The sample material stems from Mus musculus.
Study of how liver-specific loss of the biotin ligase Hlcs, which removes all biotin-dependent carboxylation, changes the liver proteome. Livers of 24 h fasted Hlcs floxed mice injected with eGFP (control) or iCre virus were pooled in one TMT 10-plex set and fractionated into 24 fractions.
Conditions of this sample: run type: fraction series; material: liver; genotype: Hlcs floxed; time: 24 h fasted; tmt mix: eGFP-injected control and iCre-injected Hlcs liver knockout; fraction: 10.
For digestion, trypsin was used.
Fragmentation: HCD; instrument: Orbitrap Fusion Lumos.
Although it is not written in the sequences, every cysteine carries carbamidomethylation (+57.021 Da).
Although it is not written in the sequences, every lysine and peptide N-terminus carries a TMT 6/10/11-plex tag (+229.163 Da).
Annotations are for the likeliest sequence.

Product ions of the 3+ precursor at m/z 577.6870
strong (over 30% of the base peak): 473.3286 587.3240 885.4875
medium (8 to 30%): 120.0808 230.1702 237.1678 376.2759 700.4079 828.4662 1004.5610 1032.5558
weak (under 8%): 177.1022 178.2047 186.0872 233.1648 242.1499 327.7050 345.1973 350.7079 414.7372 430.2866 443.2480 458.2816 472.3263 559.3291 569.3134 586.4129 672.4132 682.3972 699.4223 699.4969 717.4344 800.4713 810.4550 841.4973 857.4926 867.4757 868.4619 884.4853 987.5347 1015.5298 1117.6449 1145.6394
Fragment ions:
376.2759  y1 +K
473.3286  y2 +P
237.1678  y2++
586.4129  y3 +I
699.4969  y4 +L
345.1973  b1 +D
458.2816  b2 +I
587.3240  b3 +E
700.4079  b4 +L
828.4662  b5 +Q
885.4875  b6 +G
1032.5558  b7 +F
1145.6394  b8 +L
569.3134  b3-H2O
682.3972  b4-H2O
810.4550  b5-H2O
867.4757  b6-H2O
868.4619  b6-NH3
1015.5298  b7-NH3
430.2866  a2
559.3291  a3
672.4132  a4
800.4713  a5
857.4926  a6
1004.5610  a7
1117.6449  a8
186.0872  QG internal
242.1499  LQ internal
120.0808  imm(F)
230.1702  cleaved tag
Best candidate: DIELQGFLIPK, probability 0.99
Mods: only the fixed ones; Calculated mass: 1730.0384 Da; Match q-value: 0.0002; Source protein: Cytochrome P450 (Cyp2d22, Q9JKY7); Position in protein: 384-394; Taxon: Mus musculus; Neutral mass: 1730.039 Da; Residues the ladder does not order: none